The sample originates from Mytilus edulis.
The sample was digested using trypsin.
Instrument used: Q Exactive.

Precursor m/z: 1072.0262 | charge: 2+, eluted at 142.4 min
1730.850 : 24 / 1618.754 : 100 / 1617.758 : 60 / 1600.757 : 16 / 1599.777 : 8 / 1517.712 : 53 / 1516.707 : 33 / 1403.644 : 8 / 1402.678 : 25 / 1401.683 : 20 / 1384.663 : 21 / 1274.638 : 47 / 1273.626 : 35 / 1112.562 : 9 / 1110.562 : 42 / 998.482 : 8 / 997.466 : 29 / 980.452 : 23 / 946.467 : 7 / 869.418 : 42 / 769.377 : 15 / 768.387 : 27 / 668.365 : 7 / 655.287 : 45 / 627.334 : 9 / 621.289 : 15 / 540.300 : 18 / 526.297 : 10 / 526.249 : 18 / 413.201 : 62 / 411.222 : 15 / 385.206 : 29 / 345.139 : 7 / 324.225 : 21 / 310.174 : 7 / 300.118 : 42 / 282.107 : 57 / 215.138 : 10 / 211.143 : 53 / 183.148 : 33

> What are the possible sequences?
1) DSPLLTDQYLQTIEDTYK, near certain, 99%

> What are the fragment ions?
183.148 is int. PL-CO | 211.143 is int. PL | 215.138 is int. LT | 282.107 is b3-H2O | 300.118 is b3 | 310.174 is y2 | 324.225 is int. PLL | 345.139 is int. TDQ | 385.206 is a4 | 411.222 is y3 | 413.201 is b4 | 526.249 is y4 | 540.300 is int. PLLTD | 627.334 is b6 | 655.287 is y5 | 869.418 is y7 | 980.452 is y8-NH3 | 1110.562 is y9 | 1273.626 is y10 | 1274.638 is y10 13C | 1384.663 is y11-NH3 | 1401.683 is y11 | 1402.678 is y11 13C | 1516.707 is y12 | 1517.712 is y12 13C | 1599.777 is b14-H2O | 1600.757 is b14-NH3 | 1617.758 is y13 | 1618.754 is y13 13C | 1730.850 is y14

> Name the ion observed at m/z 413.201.
The ion observed at m/z 413.201 is b4. It represents the first 4 residues (DSPL), charge 1+.

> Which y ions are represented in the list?
y2, y3, y4, y5, y7, y9, y10, y11, y12, y13 and y14.

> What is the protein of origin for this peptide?
NDUFA10 (MEDL_625, A0A8S3PP27), residues 255 to 272.

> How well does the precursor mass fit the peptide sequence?
The theoretical m/z is 1072.0257, which gives an error of +0.5 ppm.